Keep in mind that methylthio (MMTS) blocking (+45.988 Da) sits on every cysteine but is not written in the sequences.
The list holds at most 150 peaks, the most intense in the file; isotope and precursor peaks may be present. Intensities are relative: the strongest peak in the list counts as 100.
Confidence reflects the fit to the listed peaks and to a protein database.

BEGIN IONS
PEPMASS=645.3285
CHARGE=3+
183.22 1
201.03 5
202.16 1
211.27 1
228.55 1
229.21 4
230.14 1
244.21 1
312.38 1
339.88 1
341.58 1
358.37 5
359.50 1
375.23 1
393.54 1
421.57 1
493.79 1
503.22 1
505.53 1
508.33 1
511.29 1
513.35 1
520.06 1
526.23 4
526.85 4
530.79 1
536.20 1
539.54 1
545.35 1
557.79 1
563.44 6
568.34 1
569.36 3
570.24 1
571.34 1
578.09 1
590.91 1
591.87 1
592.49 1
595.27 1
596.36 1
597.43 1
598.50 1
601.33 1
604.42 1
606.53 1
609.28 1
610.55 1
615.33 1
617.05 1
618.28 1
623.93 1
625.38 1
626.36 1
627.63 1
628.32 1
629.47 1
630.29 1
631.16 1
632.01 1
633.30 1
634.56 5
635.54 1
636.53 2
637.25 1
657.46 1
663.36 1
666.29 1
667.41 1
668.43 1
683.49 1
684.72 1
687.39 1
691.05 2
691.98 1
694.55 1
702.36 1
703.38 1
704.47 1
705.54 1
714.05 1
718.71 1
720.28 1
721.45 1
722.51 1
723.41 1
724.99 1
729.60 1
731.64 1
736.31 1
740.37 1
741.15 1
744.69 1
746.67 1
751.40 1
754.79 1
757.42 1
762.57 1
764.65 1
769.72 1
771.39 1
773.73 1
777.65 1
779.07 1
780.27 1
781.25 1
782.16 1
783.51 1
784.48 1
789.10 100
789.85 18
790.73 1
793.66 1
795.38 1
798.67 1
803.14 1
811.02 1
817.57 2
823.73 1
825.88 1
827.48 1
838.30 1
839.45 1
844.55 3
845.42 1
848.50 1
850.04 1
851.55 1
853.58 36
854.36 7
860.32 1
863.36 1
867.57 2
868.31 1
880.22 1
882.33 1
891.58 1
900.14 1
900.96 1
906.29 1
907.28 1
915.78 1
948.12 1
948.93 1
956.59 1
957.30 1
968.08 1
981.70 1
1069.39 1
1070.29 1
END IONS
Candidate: DLEPVISGEIMELHHSK [0.90]
Modifications: none
Monoisotopic mass: 1932.9615 Da
Bonds covered: 4 of 16
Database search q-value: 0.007
Observed mass: 1932.964 Da
Order not fixed by the main ion series: D1-L2, P4-V5, S7-K17
Interpreted peaks: a2+ = 201.03, b2+ = 229.21, b3+ = 358.37, b3+ 13C = 359.50, y15+++ = 569.36, y11++ = 634.56, y12++ = 691.05, y14++ = 789.10, y15-H2O++ = 844.55, y15++ = 853.58

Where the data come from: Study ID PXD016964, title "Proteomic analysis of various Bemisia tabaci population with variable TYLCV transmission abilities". The material is from Bemisia tabaci. Experimental condition: material: whole adult insects; medium: cotton seedlings. Cleavage enzyme: trypsin. Mass spectrometer used: LTQ Orbitrap Velos. Fragments were measured at unit resolution, so match them within 0.5 m/z.